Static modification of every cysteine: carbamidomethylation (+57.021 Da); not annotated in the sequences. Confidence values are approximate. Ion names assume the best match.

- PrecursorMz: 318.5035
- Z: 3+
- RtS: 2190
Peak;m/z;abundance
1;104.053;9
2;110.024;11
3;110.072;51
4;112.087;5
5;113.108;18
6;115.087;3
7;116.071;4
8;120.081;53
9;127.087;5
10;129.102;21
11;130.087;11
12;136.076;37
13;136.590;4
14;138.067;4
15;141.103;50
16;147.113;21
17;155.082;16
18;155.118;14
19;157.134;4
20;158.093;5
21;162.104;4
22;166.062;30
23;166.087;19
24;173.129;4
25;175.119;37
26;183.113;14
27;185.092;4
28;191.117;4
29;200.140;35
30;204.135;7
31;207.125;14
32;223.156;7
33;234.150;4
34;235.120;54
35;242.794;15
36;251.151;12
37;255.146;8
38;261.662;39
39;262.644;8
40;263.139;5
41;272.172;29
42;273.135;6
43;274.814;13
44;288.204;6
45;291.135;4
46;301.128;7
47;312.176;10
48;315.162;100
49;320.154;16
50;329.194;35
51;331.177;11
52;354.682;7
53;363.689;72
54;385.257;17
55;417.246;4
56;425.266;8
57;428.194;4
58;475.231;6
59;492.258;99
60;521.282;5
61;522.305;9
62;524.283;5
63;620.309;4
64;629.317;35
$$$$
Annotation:
110.07 imm(H)
112.09 imm(R-NH3)
127.09 int. GP-CO
136.08 imm(Y)
136.59 y2²⁺
155.08 int. GP
158.09 y1-NH3
175.12 y1
200.14 a2
207.13 int. PH-CO
235.12 int. PH
242.79 y6³⁺
255.15 y2-NH3
272.17 y2
273.14 int. HY-CO
301.13 int. HY
315.16 y5²⁺
329.19 y3
363.69 y6²⁺
475.23 y4-NH3
492.26 y4
629.32 y5
Matches: {"NLPHYGPR": 0.99}
Mods: none
Molecular formula: C43H64N14O11
Mass error: +0.8 ppm
Matched intensity: 57%
Backbone bonds with an ion: 6 of 7
Observed mass: 952.489 Da
Order taken from the database: N1-L2

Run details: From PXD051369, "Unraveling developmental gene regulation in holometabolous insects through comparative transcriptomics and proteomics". The analysed material came from Bombyx mori. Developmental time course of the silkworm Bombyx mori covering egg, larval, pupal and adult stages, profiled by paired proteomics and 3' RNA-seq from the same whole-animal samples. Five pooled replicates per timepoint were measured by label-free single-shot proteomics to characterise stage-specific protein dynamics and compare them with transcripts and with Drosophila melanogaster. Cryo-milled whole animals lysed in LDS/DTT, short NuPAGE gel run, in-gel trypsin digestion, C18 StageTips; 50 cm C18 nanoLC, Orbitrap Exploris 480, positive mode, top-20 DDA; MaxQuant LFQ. Sample conditions: material: whole animal; time: pupa, day 3 post-pupation; stage: pupa. Digestion: trypsin. Fragmentation was carried out by HCD, with Orbitrap Exploris 480 as the instrument.